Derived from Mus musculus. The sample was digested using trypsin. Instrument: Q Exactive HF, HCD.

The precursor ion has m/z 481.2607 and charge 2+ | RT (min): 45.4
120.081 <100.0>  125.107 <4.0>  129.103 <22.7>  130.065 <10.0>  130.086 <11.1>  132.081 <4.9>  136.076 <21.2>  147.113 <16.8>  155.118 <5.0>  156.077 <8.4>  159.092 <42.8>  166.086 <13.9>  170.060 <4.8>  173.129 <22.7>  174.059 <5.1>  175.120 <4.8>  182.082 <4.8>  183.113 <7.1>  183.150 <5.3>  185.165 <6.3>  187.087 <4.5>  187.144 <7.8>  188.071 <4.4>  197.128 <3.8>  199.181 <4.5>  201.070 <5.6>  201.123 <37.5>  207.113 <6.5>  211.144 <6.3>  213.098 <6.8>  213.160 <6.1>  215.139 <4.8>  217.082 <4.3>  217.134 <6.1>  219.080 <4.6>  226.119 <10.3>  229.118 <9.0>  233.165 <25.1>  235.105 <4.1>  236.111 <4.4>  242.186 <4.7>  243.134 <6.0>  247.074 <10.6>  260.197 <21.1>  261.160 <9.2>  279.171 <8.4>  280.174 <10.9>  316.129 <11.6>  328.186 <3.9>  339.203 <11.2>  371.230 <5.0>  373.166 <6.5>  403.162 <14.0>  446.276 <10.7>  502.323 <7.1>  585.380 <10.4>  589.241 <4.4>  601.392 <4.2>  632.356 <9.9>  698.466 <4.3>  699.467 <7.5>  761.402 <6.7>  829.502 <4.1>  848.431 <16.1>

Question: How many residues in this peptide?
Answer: 7 residues long.

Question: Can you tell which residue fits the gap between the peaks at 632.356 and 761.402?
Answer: Difference 129.046, in line with glutamate (E) (residue mass 129.043).

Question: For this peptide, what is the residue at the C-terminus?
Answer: K, that is, lysine.

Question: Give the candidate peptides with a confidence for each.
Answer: LSEWWLK
Confidence: very strong, 99%

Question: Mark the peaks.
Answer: 129.103: y1-18 | 130.086: y1-17 | 147.113: y1 | 159.092: W immonium | 173.129: a2 | 183.113: b2-18 | 201.123: b2 | 242.186: y2-18 | 260.197: y2 | 403.162: internal SEW | 446.276: y3 | 589.241: internal SEWW | 632.356: y4 | 761.402: y5 | 848.431: y6

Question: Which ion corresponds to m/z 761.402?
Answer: Ion y5 is the peak at m/z 761.402: the last 5 residues (EWWLK), charge 1+.